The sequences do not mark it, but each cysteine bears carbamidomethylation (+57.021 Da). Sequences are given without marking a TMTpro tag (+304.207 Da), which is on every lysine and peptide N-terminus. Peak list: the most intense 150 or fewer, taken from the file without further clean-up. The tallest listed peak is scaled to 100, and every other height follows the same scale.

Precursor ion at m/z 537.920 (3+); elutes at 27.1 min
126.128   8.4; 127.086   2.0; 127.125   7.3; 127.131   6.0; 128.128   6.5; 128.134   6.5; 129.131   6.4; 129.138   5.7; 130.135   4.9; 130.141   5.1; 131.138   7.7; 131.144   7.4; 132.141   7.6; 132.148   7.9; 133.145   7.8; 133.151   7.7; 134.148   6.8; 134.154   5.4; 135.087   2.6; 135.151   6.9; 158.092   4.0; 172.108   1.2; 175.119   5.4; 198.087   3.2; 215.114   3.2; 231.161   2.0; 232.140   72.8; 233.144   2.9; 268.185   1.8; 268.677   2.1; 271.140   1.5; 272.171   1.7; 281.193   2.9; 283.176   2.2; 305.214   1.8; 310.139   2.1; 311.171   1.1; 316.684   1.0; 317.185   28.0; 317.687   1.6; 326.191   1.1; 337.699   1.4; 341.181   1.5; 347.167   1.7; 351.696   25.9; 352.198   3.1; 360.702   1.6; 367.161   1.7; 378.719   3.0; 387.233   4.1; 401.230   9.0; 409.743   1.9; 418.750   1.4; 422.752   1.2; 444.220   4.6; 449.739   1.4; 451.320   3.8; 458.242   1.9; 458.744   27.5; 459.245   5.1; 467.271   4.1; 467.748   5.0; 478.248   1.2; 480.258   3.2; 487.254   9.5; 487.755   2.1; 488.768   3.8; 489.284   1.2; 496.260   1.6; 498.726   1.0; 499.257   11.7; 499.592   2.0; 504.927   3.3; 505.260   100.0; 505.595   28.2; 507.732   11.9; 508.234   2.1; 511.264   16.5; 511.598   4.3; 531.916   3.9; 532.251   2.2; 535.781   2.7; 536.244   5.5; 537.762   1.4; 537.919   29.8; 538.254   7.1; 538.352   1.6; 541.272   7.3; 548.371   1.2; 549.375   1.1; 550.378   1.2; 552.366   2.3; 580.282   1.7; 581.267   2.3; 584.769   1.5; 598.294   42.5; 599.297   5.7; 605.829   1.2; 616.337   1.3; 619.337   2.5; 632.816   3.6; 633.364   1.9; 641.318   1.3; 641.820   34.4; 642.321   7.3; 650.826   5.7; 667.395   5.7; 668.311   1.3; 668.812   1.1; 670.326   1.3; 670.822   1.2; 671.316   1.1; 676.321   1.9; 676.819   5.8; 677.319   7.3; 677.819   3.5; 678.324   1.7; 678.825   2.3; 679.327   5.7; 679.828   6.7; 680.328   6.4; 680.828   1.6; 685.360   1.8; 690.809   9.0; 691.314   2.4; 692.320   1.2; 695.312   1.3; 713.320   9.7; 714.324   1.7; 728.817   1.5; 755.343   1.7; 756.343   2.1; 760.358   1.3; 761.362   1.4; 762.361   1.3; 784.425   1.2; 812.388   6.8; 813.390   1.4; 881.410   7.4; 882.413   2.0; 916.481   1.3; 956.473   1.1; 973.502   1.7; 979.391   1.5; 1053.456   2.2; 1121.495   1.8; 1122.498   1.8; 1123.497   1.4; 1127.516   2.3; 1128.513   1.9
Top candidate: RGDS[Phospho]VDGPPDGR
Estimated confidence: 99%
Mods: phosphorylation on S4
Elemental formula: C56[13C]7H104N19[15N]2O26P
Intensity explained: 76%
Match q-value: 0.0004
Source protein: Voltage-dependent calcium channel beta subunit-associated regulatory protein (CBARP, Q8N350)
Position in protein: 618-629
Measured neutral mass: 1610.738 Da
Order not shown by the fragments: G2-D3
Fragment assignments: tag reporter 126.128 | tag reporter 127.125 | tag reporter 127.131 | tag reporter 128.128 | tag reporter 128.134 | tag reporter 129.131 | tag reporter 129.138 | tag reporter 130.135 | tag reporter 130.141 | tag reporter 131.138 | tag reporter 131.144 | tag reporter 132.141 | tag reporter 132.148 | tag reporter 133.145 | tag reporter 133.151 | tag reporter 134.148 | tag reporter 134.154 | tag reporter 135.151 | y1-NH3 158.092 | y1 175.119 | y2-NH3 215.114 | b1^2 231.161 | y2 232.140 | y2 iso1 233.144 | y5^2 271.140 | cleaved tag 305.214 | internal-PPD 310.139 | b3^2 317.185 | b3^2 iso1 317.687 | y3 347.167 | b4-H3PO4^2 351.696 | b4-H3PO4^2 iso1 352.198 | internal-DGPP 367.161 | b5-H3PO4^2 401.230 | y4 444.220 | b6-H3PO4^2 458.744 | b6-H3PO4^2 iso1 459.245 | b7-H3PO4^2 487.254 | b7-H3PO4^2 iso1 487.755 | b6-H2O^2 498.726 | parent-H3PO4^3 505.260 | parent-H3PO4^3 iso1 505.595 | b6^2 507.732 | b6^2 iso1 508.234 | parent-H2O^3 531.916 | parent-H2O^3 iso1 532.251 | b8-H3PO4^2 535.781 | b7^2 536.244 | parent^3 537.919 | parent^3 iso1 538.254 | y5 541.272 | y6-H2O 580.282 | y6-NH3 581.267 | b8^2 584.769 | y6 598.294 | y6 iso1 599.297 | b3-NH3 616.337 | b3 633.364 | b10-H3PO4^2 641.820 | b10-H3PO4^2 iso1 642.321 | b11-H3PO4^2 670.326 | b11-H3PO4^2 iso1 670.822 | b10^2 690.809 | b10^2 iso1 691.314 | y7-H2O 695.312 | y7 713.320 | y7 iso1 714.324 | y8 812.388 | y8 iso1 813.390 | b6-H3PO4 916.481 | b7-H3PO4 973.502 | y9 979.391

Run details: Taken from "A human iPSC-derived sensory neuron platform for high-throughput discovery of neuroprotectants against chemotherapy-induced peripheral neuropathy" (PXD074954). The sample was taken from Homo sapiens. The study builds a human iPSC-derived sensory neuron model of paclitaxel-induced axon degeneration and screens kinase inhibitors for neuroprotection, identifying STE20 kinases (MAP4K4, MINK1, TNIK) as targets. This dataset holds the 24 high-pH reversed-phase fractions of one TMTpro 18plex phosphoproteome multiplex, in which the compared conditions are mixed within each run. Sample conditions: run type: fraction series; extract: Fe-NTA phosphopeptide enrichment; fraction: 17. Digestion enzyme: trypsin. Spectra from Orbitrap Ascend, fragmentation method HCD.